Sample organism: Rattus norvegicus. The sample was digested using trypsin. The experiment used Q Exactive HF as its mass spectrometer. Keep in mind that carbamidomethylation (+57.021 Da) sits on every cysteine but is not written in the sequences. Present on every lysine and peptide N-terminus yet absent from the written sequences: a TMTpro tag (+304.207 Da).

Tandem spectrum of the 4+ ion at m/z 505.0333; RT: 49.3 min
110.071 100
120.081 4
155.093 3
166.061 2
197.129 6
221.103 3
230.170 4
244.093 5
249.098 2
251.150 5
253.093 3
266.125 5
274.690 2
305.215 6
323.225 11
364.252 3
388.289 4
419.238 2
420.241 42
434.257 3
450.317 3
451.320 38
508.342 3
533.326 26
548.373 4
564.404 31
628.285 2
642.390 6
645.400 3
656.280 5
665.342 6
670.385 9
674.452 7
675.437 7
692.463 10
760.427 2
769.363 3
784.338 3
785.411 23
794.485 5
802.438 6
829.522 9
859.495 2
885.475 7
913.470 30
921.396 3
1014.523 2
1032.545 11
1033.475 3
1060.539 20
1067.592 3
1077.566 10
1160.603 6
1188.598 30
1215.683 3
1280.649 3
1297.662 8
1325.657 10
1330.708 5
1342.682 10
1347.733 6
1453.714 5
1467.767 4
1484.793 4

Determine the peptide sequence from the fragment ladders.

A neutral mass of 2016.104 Da follows from the precursor at m/z 505.0333 with charge 4+.

y-ion series, C-terminus onward, starting at 19.018 (water plus a proton):
y1 451.320: +432.302 = K(+304.21)
y2 564.404: +113.084 = L/I
y3 692.463: +128.059 = Q
y4 829.522: +137.059 = H
y(n) 1347.733: +518.211 = residues left unassigned
y(n) 1484.793: +137.060 = H
From: last y ion; to: whole peptide (MH+); difference: 532.32 = possibly D + L/I, or E + V, or M + P, after taking off the terminal +304.21

Reading the b ions from the N-terminus, with a proton (1.007) as the start:
b1 420.241: +419.234 = D with the terminal +304.21
b2 533.326: +113.085 = L/I
b3 670.385: +137.059 = H
b4 785.411: +115.026 = D
b5 913.470: +128.059 = Q
b6 1060.539: +147.069 = F
b7 1188.598: +128.059 = Q
b8 1325.657: +137.059 = H
b9 1453.714: +128.057 = Q
Whole peptide (MH+, less water) minus the last b ion: 545.39 = possibly K(+304.21) + L/I

Answer: the peptide is DLHDQFQHQLK, with calculated mass 2016.104 Da. The ladders do not distinguish L from I.

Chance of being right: 99%
Peak assignments: [(451.320, "y1"), (564.404, "y2"), (692.463, "y3"), (829.522, "y4"), (1347.733, "y8"), (1484.793, "y9"), (420.241, "b1"), (533.326, "b2"), (670.385, "b3"), (785.411, "b4"), (913.470, "b5"), (1060.539, "b6"), (1188.598, "b7"), (1325.657, "b8"), (1453.714, "b9"), (674.452, "y3-H2O"), (675.437, "y3-NH3"), (1215.683, "y7-NH3"), (1330.708, "y8-NH3"), (1467.767, "y9-NH3"), (642.390, "a3"), (885.475, "a5"), (1032.545, "a6"), (1160.603, "a7"), (1297.662, "a8"), (244.093, "int. DQ"), (251.150, "int. LH"), (253.093, "int. HD"), (266.125, "int. QH"), (110.071, "immonium H"), (120.081, "immonium F"), (305.215, "tag ion")]